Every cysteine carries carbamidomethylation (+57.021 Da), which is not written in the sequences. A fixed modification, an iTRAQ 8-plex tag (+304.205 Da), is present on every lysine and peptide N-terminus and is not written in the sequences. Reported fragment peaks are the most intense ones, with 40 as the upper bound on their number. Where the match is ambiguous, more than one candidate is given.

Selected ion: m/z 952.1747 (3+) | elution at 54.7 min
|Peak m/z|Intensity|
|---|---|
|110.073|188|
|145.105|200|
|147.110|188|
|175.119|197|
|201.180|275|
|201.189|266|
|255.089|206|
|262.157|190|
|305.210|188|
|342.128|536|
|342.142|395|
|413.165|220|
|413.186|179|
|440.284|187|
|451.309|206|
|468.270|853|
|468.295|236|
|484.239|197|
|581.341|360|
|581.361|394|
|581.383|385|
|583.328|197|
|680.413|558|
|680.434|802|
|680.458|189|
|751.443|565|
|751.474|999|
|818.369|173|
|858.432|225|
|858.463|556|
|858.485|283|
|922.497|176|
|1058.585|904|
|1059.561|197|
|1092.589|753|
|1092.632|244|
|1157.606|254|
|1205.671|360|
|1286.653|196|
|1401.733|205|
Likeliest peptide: YLVAPEDIFTDEVSIGAFHAISR (confidence 0.99)
Theoretical neutral mass: 2853.4856 Da | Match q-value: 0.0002 | Protein: Subtilisin-like protease (Ahy_B04g073491, A0A444ZQU9) | Order not fixed by the main ion series: P5-D7, F9-T10, D11-V13, S14-I15, G16-F18, H19-S22
Peak labels: b4 = 751.474, y10 = 1058.585, b1 = 468.270, b3 = 680.434, b7 = 1092.589, y8 = 858.463, internal PED = 342.128, b2 = 581.361, b8 = 1205.671, internal APED = 413.165, y13 = 1401.733, y1 = 175.119, y5 = 583.328, immonium H = 110.073, a1 = 440.284

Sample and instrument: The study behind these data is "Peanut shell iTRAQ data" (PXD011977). Species: Arachis hypogaea. The proteins had been digested by trypsin. Instrument for these spectra: TripleTOF 5600.